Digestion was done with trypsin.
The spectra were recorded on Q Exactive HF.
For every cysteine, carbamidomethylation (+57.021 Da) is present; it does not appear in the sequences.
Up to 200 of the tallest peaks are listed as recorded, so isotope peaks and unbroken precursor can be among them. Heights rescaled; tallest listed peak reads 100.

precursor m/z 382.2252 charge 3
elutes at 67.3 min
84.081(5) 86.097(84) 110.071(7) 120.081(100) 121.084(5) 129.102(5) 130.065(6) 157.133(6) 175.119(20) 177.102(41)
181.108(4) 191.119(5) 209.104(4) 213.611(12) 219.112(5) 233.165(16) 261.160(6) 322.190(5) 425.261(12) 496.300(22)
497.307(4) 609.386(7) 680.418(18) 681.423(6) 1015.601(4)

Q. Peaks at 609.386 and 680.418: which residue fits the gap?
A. Observed difference: 71.032. Matching residue: alanine (A). Residue mass: 71.037.

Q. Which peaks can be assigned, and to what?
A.
ion	m/z
imm F	120.08
imm L/I	86.10
a2	177.10
y4	496.30
y1	175.12
y6	680.42
int. FI-CO	233.17
y3	425.26
imm H	110.07
y5	609.39
y6 M+1	681.42
int. FI	261.16
int. IAH	322.19
imm F M+1	121.08
int. FA	219.11
int. FA-CO	191.12
int. AH	209.10
y4 M+1	497.31
int. AH-CO	181.11

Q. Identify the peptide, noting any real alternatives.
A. GFIFAIAHIR
How sure: 0.99
Close rivals: nothing close

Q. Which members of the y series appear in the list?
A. y1, y3, y4, y5 and y6.